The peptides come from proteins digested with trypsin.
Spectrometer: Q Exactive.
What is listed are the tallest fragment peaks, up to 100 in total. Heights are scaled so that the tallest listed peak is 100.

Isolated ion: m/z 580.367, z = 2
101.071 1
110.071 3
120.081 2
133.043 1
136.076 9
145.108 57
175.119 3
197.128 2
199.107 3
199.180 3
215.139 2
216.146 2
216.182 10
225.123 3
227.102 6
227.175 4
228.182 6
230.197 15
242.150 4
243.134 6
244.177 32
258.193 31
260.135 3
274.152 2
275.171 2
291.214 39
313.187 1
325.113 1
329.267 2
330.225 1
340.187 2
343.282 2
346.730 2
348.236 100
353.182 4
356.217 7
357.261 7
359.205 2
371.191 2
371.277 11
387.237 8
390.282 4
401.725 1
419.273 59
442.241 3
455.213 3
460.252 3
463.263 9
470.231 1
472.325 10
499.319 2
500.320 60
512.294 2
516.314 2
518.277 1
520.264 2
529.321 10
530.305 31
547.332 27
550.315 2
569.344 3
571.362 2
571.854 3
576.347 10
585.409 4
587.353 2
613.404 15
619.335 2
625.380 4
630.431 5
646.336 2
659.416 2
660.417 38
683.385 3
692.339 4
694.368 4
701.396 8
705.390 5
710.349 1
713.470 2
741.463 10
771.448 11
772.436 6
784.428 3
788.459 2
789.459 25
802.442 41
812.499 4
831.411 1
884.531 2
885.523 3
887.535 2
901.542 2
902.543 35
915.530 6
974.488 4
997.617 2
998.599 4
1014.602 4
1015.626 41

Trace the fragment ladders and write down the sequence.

The precursor is at m/z 580.367, its charge is 2+, and its neutral mass is 1158.719 Da.

The y ladder begins at 19.018 (water plus a proton) and is read from the C-terminus:
y1 291.214: +272.196 = K(+144.10)
y2 348.236: +57.022 = G
y3 419.273: +71.037 = A
y4 547.332: +128.059 = Q
y5 660.417: +113.085 = L/I
y6 789.459: +129.042 = E
y7 902.543: +113.084 = L/I
End of the y ladder to MH+: 257.18 = L/I with the terminal +144.10

Reading from the N-terminal end, the b series starts at a proton (1.007):
b1 258.193: +257.186 = L/I with the terminal +144.10
b2 371.277: +113.084 = L/I
b3 500.320: +129.043 = E
b4 613.404: +113.084 = L/I
b5 741.463: +128.059 = Q
b6 812.499: +71.036 = A
How far from the last b ion to MH+ minus water? 329.22 = a gap that may be G + K(+144.10) (this step gives no order)

Match: (+144.10)-LLELQAGK(+144.10), calculated mass 1158.722 Da. The masses do not tell L from I, so that choice is not read from the ladders.

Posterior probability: 0.99
Fragment matches: 101.071 -> imm. Q | 145.108 -> whole tag | 215.139 -> internal LE-CO | 225.123 -> internal LE-H2O | 230.197 -> a1 | 242.150 -> internal LQ | 243.134 -> internal LE | 258.193 -> b1 | 291.214 -> y1 | 313.187 -> internal LQA | 330.225 -> y2-H2O | 343.282 -> a2 | 348.236 -> y2 | 353.182 -> internal ELQ-H2O | 356.217 -> internal LEL | 371.191 -> internal ELQ | 371.277 -> b2 | 419.273 -> y3 | 472.325 -> a3 | 500.320 -> b3 | 529.321 -> y4-H2O | 530.305 -> y4-NH3 | 547.332 -> y4 | 571.362 -> precursor-H2O^2 | 571.854 -> precursor-NH3^2 | 585.409 -> a4 | 613.404 -> b4 | 660.417 -> y5 | 713.470 -> a5 | 741.463 -> b5 | 771.448 -> y6-H2O | 772.436 -> y6-NH3 | 789.459 -> y6 | 812.499 -> b6 | 884.531 -> y7-H2O | 885.523 -> y7-NH3 | 902.543 -> y7